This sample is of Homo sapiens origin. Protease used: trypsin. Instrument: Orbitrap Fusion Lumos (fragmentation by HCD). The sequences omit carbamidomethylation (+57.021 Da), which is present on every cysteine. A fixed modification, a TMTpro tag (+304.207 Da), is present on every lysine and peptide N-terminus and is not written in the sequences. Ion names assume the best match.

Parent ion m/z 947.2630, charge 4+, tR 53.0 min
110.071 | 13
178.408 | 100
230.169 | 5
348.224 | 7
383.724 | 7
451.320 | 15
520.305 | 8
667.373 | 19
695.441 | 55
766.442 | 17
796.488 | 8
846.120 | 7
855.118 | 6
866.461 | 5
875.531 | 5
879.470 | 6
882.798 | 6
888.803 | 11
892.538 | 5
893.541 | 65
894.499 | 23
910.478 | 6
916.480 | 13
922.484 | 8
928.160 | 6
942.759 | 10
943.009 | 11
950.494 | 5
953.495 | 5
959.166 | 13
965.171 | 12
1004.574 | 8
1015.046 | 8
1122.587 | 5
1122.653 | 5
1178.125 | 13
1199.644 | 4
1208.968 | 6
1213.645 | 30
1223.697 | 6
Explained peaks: 451.320 is y1, 695.441 is y3, 348.224 is y3^2+, 796.488 is y4, 893.541 is y5, 1122.653 is y7, 1223.697 is y8, 879.470 is y13^2+, 520.305 is b2, 667.373 is b3, 766.442 is b4, 894.499 is b5, 1122.587 is b7, 866.461 is b13^2+, 1015.046 is b16^2+, 1178.125 is b19^2+, 1213.645 is b20^2+, 855.118 is b21^3+, 888.803 is b22^3+, 922.484 is b23^3+, 965.171 is b24^3+, 875.531 is y5-18, 1004.574 is y6-17, 942.759 is parent-18^4+, 943.009 is parent-17^4+, 110.071 is imm. H
What it could be:
1. TNFVQPMPGEGLRPSLPTQAHTTQPTPFK (0.99)
Modified residues: only the fixed ones; Calculated mass: 3785.0220 Da; Matched intensity: 66%; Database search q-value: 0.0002; From protein: E3 SUMO-protein ligase RanBP2 (RANBP2, P49792); Position in protein: 1004-1032; Order not fixed by the main ion series: T1-N2, P6-M7, P8-R13, P14-L16, P17-Q19, P27-F28